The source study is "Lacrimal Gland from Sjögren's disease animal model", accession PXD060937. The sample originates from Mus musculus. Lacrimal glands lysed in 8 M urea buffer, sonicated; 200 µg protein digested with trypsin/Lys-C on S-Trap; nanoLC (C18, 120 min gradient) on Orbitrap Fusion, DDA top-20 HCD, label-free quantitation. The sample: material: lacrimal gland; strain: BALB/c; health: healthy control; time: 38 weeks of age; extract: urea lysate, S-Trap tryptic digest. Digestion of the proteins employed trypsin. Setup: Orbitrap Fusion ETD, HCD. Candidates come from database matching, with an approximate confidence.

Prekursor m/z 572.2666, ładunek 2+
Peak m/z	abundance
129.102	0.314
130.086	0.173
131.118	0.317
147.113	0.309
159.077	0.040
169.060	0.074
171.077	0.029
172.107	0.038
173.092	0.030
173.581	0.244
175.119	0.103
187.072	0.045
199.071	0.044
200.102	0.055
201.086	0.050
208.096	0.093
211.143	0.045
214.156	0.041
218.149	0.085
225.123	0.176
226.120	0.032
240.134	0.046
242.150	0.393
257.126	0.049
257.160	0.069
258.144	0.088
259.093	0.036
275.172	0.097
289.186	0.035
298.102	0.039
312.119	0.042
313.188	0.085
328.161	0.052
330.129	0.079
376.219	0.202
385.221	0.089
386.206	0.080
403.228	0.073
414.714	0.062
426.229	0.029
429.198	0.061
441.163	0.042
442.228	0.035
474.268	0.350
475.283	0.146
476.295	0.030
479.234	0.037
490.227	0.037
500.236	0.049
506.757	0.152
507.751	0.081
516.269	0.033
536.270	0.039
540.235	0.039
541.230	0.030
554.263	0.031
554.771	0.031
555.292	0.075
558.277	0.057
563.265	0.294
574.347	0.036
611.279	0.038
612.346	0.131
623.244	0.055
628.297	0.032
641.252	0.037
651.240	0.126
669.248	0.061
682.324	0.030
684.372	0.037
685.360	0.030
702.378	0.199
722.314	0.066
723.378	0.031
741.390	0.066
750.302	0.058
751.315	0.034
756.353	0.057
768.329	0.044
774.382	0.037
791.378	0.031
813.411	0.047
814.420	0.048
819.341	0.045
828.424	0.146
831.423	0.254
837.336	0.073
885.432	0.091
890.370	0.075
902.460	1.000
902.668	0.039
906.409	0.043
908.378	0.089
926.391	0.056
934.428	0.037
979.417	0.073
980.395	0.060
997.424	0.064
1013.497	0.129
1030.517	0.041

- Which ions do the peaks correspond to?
  - y1-H2O, 129.102
- y1, 147.113
- precursor-H2O^2, 563.265
- y4, 376.219
- y1-NH3, 130.086
- y5, 475.283
- y8, 828.424
- y6, 612.346
- b6-H2O, 651.240
- b9-H2O, 908.378
- int VSA, 258.144
- y2, 218.149
- y10^2, 507.751
- b2-H2O, 169.060
- b10-H2O, 979.417
- b8-H2O, 837.336
- y7, 741.390
- b10, 997.424
- y8^2, 414.714
- b6, 669.248
- b7-H2O, 750.302
- b9, 926.391
- int VSA-H2O, 240.134
- b2, 187.072
- a2, 159.077
- b3-H2O, 298.102
- a6, 641.252
- y9^2, 479.234
- y3, 289.186
- y7-H2O, 723.378

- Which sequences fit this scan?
  EGESEHVSAAK
How sure: 99%

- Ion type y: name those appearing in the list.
  y1, y2, y3, y4, y5, y6, y7, y8, y9 and y10.

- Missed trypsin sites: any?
  Zero missed sites.